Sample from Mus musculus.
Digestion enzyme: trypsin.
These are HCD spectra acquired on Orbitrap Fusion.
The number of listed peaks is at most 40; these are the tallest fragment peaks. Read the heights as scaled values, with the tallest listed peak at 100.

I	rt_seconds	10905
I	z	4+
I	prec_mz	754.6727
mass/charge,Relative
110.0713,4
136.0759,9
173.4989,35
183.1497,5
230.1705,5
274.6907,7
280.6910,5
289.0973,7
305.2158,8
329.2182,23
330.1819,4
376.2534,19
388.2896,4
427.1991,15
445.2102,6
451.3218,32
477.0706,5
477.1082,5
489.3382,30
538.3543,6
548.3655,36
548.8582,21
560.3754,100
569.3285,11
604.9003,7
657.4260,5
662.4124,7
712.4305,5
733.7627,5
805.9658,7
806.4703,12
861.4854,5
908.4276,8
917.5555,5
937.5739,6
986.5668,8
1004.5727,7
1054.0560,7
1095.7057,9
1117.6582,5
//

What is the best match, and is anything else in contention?
[+304.2071]-AIAPPYSLC[+57.0215]QTGEDLPK[+304.2071]DK[+304.2071]
How sure: 0.99

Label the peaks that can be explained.
Imm-Y: 136.08
internal-C[+57.0215]Q: 289.10
cleaved tag: 305.22
b1: 376.25
internal-PPYS: 445.21
y1: 451.32
b2: 489.34
b3: 560.38
y5^2+: 604.90
b4: 657.43
y6^2+: 662.41
y9^2+: 805.97
y9^2+ 13C: 806.47
y10-NH3^2+: 861.49
b6: 917.56
b7-H2O: 986.57
b7: 1004.57
y4: 1095.71
b8: 1117.66

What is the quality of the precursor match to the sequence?
Compared with the calculated m/z (754.6715), the error amounts to +1.6 ppm.